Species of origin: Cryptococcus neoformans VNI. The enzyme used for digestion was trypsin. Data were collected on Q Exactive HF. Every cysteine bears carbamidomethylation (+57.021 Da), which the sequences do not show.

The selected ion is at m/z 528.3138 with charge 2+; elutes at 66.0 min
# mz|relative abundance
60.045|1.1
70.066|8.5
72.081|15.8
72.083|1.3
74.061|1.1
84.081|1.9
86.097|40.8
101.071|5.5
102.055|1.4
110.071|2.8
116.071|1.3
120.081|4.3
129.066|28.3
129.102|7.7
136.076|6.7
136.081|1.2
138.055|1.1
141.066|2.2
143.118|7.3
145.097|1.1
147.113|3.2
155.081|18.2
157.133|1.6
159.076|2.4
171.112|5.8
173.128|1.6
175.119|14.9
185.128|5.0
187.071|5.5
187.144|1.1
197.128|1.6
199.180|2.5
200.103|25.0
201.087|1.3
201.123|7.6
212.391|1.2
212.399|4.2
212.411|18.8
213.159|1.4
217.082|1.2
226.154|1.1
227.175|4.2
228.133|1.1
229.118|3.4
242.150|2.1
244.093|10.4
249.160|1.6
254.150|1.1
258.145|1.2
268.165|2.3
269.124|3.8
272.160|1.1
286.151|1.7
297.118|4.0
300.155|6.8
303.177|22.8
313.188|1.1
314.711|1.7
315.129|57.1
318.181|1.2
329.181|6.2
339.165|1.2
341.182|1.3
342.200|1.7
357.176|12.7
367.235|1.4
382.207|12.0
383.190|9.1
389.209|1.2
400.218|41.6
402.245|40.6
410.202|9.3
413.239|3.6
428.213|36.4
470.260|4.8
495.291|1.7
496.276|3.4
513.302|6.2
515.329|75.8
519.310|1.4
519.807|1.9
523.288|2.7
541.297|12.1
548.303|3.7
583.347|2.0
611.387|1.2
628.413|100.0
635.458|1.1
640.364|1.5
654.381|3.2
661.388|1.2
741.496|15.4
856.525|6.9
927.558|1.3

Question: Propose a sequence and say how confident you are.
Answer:
1) AGADIILVQR [high, 99%]

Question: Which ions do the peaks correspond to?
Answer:
175.119	y1
303.177	y2
402.245	y3
515.329	y4
628.413	y5
314.711	y5++
741.496	y6
856.525	y7
927.558	y8
129.066	b2
200.103	b3
315.129	b4
428.213	b5
541.297	b6
654.381	b7
286.151	y2-NH3
611.387	y5-NH3
297.118	b4-H2O
410.202	b5-H2O
523.288	b6-H2O
101.071	a2
400.218	a5
513.302	a6
519.310	precursor-H2O++
159.076	AD-CO internal
187.071	AD internal
199.180	II-CO internal
201.123	DI-CO internal
213.159	LV internal
227.175	II internal
228.133	VQ internal
229.118	DI internal
244.093	GAD internal
300.155	ADI internal
342.200	DII internal
357.176	GADI internal
413.239	ADII internal
72.081	Imm-V
86.097	Imm-L/I

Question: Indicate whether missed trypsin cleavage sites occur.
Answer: The peptide contains none.